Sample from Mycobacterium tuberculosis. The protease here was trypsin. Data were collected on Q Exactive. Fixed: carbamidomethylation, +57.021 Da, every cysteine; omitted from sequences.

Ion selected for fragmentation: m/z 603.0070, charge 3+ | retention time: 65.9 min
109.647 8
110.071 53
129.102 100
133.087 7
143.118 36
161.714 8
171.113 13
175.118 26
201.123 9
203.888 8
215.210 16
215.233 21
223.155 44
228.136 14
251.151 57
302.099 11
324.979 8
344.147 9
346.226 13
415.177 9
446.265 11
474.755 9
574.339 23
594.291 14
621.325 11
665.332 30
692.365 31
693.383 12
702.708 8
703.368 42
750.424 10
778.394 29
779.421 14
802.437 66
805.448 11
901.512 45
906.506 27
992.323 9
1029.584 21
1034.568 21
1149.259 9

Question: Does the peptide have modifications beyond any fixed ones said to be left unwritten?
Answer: No modifications to list.

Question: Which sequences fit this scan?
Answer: HLIDDALKVVEQASLR
How sure: very strong

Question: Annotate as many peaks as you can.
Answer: 802.437 = y7, 251.151 = b2, 110.071 = imm. H, 901.512 = y8, 223.155 = a2, 703.368 = y6, 665.332 = b6, 778.394 = b7, 906.506 = b8, 175.118 = y1, 574.339 = y5, 594.291 = b5, 346.226 = b3-H2O, 446.265 = y4, 302.099 = DDA internal, 344.147 = IDD internal, 201.123 = SL internal